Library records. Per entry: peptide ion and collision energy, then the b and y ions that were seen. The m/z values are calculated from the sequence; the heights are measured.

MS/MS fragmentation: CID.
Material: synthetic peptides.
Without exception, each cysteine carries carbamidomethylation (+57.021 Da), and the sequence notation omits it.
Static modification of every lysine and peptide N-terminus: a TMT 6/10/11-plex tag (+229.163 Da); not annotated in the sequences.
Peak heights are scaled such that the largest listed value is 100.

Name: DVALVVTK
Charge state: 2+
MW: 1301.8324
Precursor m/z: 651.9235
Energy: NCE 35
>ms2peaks
• 345.197,52 = b(1)
• 376.276,35 = y(1)
• 430.294,6 = y(6)^2
• 444.266,43 = b(2)
• 477.323,61 = y(2)
• 515.303,73 = b(3)
• 576.392,100 = y(3)
• 628.387,90 = b(4)
• 675.460,70 = y(4)
• 727.455,88 = b(5)
• 788.544,46 = y(5)
• 826.524,47 = b(6)
• 859.581,56 = y(6)
• 927.571,18 = b(7)
• 958.650,29 = y(7)
//

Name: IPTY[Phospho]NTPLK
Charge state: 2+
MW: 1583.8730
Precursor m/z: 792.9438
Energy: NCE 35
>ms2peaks
• 343.254,49 = b(1)
• 344.234,5 = y(4)^2
• 376.276,11 = y(1)
• 489.360,1 = y(2)
• 573.294,1 = y(7)^2
• 586.413,26 = y(3)
• 621.820,21 = y(8)^2
• 687.460,6 = y(4)
• 784.384,16 = b(4)
• 801.503,2 = y(5)
• 898.427,4 = b(5)
• 999.475,6 = b(6)
• 1044.533,2 = y(6)
• 1145.581,7 = y(7)
• 1209.612,8 = b(8)
• 1242.633,100 = y(8)
//

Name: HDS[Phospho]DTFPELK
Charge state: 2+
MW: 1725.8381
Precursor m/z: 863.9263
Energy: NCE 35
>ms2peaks
• 367.229,10 = b(1)
• 376.276,25 = y(1)
• 482.256,47 = b(2)
• 489.360,32 = y(2)
• 506.702,1 = b(6)^2
• 618.402,5 = y(3)
• 619.750,2 = b(8)^2
• 623.302,3 = y(8)^2
• 649.254,3 = b(3)
• 676.292,23 = b(9)^2
• 715.455,100 = y(4)
• 764.281,33 = b(4)
• 963.571,66 = y(6)
• 1012.397,9 = b(6)
• 1078.598,26 = y(7)
• 1238.493,10 = b(8)
• 1245.597,18 = y(8)
• 1351.577,10 = b(9)
• 1360.624,2 = y(9)
//

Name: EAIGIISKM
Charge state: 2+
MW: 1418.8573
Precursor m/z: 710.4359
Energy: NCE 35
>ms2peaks
• 359.213,33 = b(1)
• 430.250,56 = b(2)
• 507.316,16 = y(2)
• 543.334,57 = b(3)
• 594.348,48 = y(3)
• 600.355,53 = b(4)
• 635.910,47 = b(8)^2
• 713.440,13 = b(5)
• 820.516,18 = y(5)
• 826.524,30 = b(6)
• 877.538,100 = y(6)
• 913.556,10 = b(7)
• 990.622,34 = y(7)
• 1061.659,39 = y(8)
//

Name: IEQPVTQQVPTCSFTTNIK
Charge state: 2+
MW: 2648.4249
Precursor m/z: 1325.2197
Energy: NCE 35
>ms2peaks
• 376.276,2 = y(1)
• 472.297,8 = b(2)
• 489.360,4 = y(2)
• 600.355,19 = b(3)
• 603.403,4 = y(3)
• 697.408,4 = b(4)
• 704.450,5 = y(4)
• 796.477,13 = b(5)
• 805.498,5 = y(5)
• 897.524,7 = b(6)
• 952.567,4 = y(6)
• 1025.583,12 = b(7)
• 1039.599,6 = y(7)
• 1153.641,36 = b(8)
• 1199.629,5 = y(8)
• 1252.710,52 = b(9)
• 1300.677,1 = y(9)
• 1397.730,100 = y(10)
• 1450.810,1 = b(11)
• 1496.798,16 = y(11)
• 1610.841,2 = b(12)
• 1624.857,8 = y(12)
• 1752.915,4 = y(13)
• 1844.941,1 = b(14)
• 1853.963,9 = y(14)
• 1945.989,1 = b(15)
//

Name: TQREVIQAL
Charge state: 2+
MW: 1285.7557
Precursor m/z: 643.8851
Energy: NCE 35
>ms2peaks
• 331.198,4 = y(3)
• 372.714,6 = b(4)^2
• 414.751,1 = y(7)^2
• 422.248,13 = b(5)^2
• 444.282,2 = y(4)
• 459.276,2 = b(2)
• 478.780,18 = y(8)^2
• 542.819,87 = b(7)^2
• 543.350,79 = y(5)
• 578.338,100 = b(8)^2
• 615.378,5 = b(3)
• 744.420,3 = b(4)
• 828.494,3 = y(7)
• 843.489,10 = b(5)
• 956.552,23 = y(8)
• 1084.631,6 = b(7)
//